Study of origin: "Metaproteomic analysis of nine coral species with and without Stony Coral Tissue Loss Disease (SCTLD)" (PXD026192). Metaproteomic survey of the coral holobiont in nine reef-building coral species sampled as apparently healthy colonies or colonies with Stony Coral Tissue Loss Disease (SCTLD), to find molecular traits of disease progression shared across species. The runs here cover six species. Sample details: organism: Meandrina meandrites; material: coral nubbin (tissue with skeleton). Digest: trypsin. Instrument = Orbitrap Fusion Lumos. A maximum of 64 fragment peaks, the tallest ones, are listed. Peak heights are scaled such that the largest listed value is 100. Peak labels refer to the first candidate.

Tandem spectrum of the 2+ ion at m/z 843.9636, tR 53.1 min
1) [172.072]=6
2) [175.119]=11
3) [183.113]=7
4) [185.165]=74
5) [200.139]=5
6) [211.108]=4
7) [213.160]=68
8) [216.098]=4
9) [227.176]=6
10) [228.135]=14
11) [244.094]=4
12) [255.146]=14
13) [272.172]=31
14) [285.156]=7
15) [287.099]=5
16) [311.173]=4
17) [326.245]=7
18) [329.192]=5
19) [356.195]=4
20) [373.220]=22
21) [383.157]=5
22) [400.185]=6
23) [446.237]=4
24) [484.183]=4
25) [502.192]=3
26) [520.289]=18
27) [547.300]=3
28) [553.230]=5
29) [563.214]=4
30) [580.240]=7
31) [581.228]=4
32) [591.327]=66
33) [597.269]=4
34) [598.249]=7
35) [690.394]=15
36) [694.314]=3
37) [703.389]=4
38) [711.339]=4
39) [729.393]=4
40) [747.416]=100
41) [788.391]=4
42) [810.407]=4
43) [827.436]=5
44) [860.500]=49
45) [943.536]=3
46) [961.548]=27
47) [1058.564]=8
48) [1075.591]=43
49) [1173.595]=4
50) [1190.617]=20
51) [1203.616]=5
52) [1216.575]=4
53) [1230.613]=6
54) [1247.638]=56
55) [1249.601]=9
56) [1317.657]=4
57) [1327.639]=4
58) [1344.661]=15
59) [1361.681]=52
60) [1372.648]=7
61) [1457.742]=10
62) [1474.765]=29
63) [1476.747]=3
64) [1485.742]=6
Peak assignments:
y1 175.12
y2 272.17
y3 373.22
y4 520.29
y5 591.33
y6 690.39
y7 747.42
y8 860.50
y9 961.55
y10 1075.59
y11 1190.62
y12 1247.64
y13 1361.68
y14 1474.77
b2 213.16
b3 326.25
y2-NH3 255.15
y3-NH3 356.20
y9-H2O 943.54
y10-NH3 1058.56
y11-NH3 1173.60
y12-NH3 1230.61
y13-NH3 1344.66
y14-NH3 1457.74
b8-NH3 810.41
a2 185.17
internal NG 172.07
internal LN-CO 200.14
internal NT 216.10
internal LN 228.14
internal LNG 285.16
internal NGD 287.10
internal LNGD 400.19
First choice: LVLNGDNTLGVAFTPR
Confidence: near certain, 99%
Alternative assignments: n/a
Chemical formula: C75H123N21O23 | Calculated mass: 1685.9101 Da | Explained intensity: 85% | Cleavages seen: 14 of 15 | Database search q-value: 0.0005